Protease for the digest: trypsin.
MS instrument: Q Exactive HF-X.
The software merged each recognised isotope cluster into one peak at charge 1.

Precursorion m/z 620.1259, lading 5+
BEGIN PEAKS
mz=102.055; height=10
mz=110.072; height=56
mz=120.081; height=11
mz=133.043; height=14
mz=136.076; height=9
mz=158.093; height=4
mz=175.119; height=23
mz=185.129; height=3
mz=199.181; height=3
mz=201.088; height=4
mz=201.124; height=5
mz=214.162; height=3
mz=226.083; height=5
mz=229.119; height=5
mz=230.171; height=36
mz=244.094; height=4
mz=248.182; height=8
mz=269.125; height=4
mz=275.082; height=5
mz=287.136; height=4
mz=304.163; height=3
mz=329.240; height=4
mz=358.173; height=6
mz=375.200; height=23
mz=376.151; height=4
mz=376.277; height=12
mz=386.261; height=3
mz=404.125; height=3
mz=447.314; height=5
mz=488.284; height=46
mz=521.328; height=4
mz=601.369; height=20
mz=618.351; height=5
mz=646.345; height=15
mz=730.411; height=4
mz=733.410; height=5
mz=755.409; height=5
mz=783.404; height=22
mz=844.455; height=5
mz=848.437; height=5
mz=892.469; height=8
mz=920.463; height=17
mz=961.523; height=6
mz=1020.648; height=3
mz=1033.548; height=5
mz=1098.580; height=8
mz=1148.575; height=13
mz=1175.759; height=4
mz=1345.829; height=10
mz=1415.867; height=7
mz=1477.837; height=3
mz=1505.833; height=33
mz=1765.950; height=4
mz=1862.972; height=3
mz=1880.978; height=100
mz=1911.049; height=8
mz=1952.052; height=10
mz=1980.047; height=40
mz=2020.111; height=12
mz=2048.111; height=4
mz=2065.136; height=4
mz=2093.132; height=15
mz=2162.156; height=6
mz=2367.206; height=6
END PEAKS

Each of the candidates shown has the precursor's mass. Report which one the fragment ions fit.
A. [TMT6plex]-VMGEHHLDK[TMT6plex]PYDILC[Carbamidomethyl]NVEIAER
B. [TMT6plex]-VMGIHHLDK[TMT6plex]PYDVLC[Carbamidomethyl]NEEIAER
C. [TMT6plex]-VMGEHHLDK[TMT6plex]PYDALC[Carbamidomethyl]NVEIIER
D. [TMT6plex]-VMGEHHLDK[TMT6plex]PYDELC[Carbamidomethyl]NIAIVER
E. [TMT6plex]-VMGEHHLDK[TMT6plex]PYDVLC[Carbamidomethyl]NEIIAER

Select E ([TMT6plex]-VMGEHHLDK[TMT6plex]PYDVLC[Carbamidomethyl]NEIIAER). Matched b and y ions per candidate: 13 for A, 5 for B, 11 for C, 11 for D and 19 for E.

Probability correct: 99%
Peak labels: immonium E 102.055 | immonium H 110.072 | immonium C(cam) 133.043 | immonium Y 136.076 | y1-NH3 158.093 | y1 175.119 | internal IA 185.129 | internal AE 201.088 | internal LD-CO 201.124 | internal NE-H2O 226.083 | internal LD 229.119 | intact tag 230.171 | internal NE 244.094 | internal C[Carbamidomethyl]N 275.082 | y2-NH3 287.136 | y2 304.163 | b1 329.240 | y3-NH3 358.173 | y3 375.200 | internal PYD 376.151 | internal C[Carbamidomethyl]NE 404.125 | y4 488.284 | y5 601.369 | a4 618.351 | b4 646.345 | y6 730.411 | internal DK[TMT6plex]PY 733.410 | a5 755.409 | b5 783.404 | y7 844.455 | a6 892.469 | b6 920.463 | b7 1033.548 | b8 1148.575 | a9 1477.837 | b9 1505.833 | b11 1765.950 | b12-H2O 1862.972 | b12 1880.978 | a13 1952.052 | b13 1980.047 | a14 2065.136 | b14 2093.132 | b16 2367.206